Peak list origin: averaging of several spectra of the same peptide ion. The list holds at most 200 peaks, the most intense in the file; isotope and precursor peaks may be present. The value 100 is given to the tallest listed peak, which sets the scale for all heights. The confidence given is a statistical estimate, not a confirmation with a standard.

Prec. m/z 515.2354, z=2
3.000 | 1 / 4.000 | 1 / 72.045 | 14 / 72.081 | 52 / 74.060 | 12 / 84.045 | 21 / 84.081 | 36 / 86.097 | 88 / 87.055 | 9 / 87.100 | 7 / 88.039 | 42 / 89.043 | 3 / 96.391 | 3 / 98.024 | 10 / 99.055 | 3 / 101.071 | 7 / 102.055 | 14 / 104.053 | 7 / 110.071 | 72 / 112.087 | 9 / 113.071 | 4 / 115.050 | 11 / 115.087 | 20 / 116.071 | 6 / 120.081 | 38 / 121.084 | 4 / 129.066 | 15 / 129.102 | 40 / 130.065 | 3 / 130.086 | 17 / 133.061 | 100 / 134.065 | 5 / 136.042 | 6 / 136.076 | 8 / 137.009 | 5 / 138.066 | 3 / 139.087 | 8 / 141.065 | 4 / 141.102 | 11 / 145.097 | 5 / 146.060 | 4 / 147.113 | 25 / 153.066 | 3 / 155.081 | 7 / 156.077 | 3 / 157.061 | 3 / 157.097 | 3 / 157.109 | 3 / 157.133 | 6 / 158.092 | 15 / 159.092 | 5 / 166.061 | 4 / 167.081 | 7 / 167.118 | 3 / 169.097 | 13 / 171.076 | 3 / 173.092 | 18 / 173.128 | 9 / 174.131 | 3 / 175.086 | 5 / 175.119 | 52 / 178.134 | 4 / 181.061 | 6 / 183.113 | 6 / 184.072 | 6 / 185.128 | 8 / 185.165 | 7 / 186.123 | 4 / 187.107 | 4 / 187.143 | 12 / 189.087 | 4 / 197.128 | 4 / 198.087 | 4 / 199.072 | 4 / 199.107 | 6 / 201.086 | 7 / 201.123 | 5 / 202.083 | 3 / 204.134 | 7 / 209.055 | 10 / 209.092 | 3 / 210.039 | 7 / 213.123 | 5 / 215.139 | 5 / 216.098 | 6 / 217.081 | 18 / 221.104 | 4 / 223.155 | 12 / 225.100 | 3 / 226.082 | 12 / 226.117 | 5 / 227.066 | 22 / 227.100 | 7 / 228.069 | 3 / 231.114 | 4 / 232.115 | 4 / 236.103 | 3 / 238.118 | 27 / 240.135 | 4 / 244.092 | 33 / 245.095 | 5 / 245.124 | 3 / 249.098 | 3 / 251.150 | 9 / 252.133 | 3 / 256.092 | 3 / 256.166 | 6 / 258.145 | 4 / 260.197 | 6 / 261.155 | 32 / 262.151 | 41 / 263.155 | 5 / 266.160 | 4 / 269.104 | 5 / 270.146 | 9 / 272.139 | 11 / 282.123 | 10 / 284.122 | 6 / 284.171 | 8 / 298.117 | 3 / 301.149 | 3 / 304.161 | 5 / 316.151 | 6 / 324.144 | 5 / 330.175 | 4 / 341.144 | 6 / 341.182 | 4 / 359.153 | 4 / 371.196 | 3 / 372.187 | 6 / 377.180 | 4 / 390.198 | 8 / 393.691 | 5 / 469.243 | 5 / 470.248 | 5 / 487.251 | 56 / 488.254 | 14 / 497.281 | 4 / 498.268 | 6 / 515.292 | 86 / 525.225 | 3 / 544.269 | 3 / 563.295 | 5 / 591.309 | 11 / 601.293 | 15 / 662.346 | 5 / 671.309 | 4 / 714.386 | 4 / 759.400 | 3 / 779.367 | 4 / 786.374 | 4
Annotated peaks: y1 +K (147.113) | y2 +G (204.134) | y3 +G (261.155) | y4 +E (390.198) | y5 +P (487.251) | y7 +PW(ox) (786.374) | y7^2 (393.691) | b2 +DQ (244.092) | b3 +P (341.144) | y1-H2O (129.102) | y1-NH3 (130.086) | y2-H2O (186.123) | y2-NH3 (187.107) | y4-H2O (372.187) | y5-H2O (469.243) | y6-H2O (671.309) | b2-H2O (226.082) | b2-NH3 (227.066) | a1 (88.039) | a2 (216.098) | imm E-H2O (84.045) | imm K-NH3 (84.081) | imm Q (101.071) | imm E (102.055) | imm W (159.092) | a1 iso1 (89.043) | b2-NH3 iso1 (228.069) | b2 iso1 (245.095) | y5 iso1 (488.254)
Assignment: DQPW(ox)PEGGK - 98%
Modified residues: oxidation on W4; Chemical formula: C45H64N12O16; Matched intensity: 26%; Cleavages seen: 7 of 8; From protein: Universal stress protein E (uspE, P0AAC0); Position in protein: 147-155; Organism: Escherichia coli

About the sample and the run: Sample species: Escherichia coli. The fragmentation method was HCD.